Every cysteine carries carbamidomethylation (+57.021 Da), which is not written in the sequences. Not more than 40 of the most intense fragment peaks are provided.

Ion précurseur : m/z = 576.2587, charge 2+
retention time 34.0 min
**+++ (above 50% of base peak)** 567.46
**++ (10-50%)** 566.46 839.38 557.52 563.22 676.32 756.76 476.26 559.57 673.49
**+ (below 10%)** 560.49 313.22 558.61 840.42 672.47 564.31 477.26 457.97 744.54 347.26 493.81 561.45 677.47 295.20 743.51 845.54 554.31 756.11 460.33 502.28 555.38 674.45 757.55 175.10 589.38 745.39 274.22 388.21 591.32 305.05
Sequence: [Formyl]-FHYISEGDR [85%]; else other [15%]
Modifications: formylation on the N-terminus; Molecular formula: C51H70N14O17; Calculated monoisotopic mass: 1150.5043 Da; Explained intensity: 53%; Bond coverage: 4 of 8; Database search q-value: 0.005
Annotated peaks: 175.10 is y1, 347.26 is y3, 563.22 is y5, 839.38 is y7, 313.22 is b2, 589.38 is b4, 476.26 is b3 or y4, 676.32 is y6 or b5, 567.46 is precursor-H2O 2+, 564.31 is y5 isotope, 840.42 is y7 isotope

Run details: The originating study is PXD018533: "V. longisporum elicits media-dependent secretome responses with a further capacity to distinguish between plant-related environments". Taxonomy: Verticillium longisporum. Recorded for this sample: strain: Vl43; material: culture supernatant (exoproteome); medium: simulated xylem medium; time: 4 days in test medium after 4 days pre-culture. For digestion, trypsin was used. Acquisition: CID on LTQ Orbitrap Velos. MS2 resolution: low (0.5 m/z tolerance).